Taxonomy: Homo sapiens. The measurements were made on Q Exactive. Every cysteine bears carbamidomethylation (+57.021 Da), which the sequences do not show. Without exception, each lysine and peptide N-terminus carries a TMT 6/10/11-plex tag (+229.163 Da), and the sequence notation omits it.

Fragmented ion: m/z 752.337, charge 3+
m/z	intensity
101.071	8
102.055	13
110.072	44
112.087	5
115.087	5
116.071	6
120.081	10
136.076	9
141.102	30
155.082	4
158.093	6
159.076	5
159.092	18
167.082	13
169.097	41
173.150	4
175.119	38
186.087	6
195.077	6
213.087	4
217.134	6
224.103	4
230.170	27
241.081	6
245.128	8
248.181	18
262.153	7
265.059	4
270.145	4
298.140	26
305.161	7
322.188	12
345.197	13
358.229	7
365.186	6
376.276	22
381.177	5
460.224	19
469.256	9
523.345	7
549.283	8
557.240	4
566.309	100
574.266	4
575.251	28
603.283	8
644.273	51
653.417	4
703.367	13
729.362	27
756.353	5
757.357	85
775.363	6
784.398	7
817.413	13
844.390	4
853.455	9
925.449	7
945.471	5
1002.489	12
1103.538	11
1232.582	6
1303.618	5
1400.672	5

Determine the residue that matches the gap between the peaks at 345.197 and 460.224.
Peak-to-peak difference 115.027; matches aspartate (D), residue mass 115.027.

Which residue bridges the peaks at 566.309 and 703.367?
The distance between the peaks is 137.058, which fits the residue mass of histidine (H), 137.059.

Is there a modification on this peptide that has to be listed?
Yep: phosphorylation on S4.

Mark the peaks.
imm. Q (101.07) | imm. E (102.06) | imm. H (110.07) | imm. R-NH3 (112.09) | imm. F (120.08) | internal PA-CO (141.10) | y1-NH3 (158.09) | internal TG (159.08) | internal PA (169.10) | y1 (175.12) | internal GQ (186.09) | internal PF-CO (217.13) | whole tag (230.17) | internal PF (245.13) | internal PAE (298.14) | y2-NH3 (305.16) | y2 (322.19) | b1 (345.20) | b2 (460.22) | y3 (469.26) | y4-NH3 (549.28) | b3-H2O (557.24) | y4 (566.31) | b3 (575.25) | b4-H3PO4 (644.27) | y5 (703.37) | y6 (817.41) | b7-H3PO4 (925.45) | y7 (945.47) | y8 (1002.49) | y9 (1103.54) | y10 (1232.58) | y11 (1303.62) | y12 (1400.67)

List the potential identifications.
DDDS(+79.97)LPAETGQNHPFFR
Probability: 99%
Alternative assignments: none in contention

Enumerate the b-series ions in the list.
b1, b2 and b3.

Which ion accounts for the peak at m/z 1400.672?
That's y12 at m/z 1400.672, in other words the last 12 residues (PAETGQNHPFFR), charge 1+.